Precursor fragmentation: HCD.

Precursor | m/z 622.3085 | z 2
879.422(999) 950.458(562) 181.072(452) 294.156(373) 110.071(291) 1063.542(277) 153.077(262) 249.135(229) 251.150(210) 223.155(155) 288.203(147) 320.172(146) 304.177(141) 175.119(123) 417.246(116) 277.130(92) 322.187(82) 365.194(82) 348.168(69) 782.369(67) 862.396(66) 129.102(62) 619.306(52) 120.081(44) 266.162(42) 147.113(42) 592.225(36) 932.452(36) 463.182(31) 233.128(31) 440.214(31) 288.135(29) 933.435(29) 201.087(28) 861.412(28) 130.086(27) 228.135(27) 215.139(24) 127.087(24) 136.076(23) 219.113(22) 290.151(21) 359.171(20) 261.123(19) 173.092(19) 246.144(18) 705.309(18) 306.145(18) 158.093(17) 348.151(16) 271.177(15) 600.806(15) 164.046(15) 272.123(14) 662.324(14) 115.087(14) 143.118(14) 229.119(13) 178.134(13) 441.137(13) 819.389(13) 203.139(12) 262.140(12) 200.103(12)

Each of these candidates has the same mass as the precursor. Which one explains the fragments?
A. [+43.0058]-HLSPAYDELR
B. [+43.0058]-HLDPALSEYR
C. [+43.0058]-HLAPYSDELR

C ([+43.0058]-HLAPYSDELR). The counts of b and y ions that match are 8 for A, 5 for B and 12 for C.

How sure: firm, 99%
Annotation: [(110.071, "immonium H"), (136.076, "immonium Y"), (153.077, "a1"), (158.093, "y1-NH3"), (175.119, "y1"), (181.072, "b1"), (233.128, "int(PY-CO)"), (261.123, "int(PY)"), (266.162, "a2"), (271.177, "y2-NH3"), (288.203, "y2"), (294.156, "b2"), (365.194, "b3"), (417.246, "y3"), (440.214, "y7++"), (463.182, "int(PYSD)"), (592.225, "int(PYSDE)"), (619.306, "y5"), (705.309, "int(PYSDEL)"), (782.369, "y6"), (861.412, "y7-H2O"), (862.396, "y7-NH3"), (879.422, "y7"), (932.452, "y8-H2O"), (933.435, "y8-NH3"), (950.458, "y8"), (1063.542, "y9")]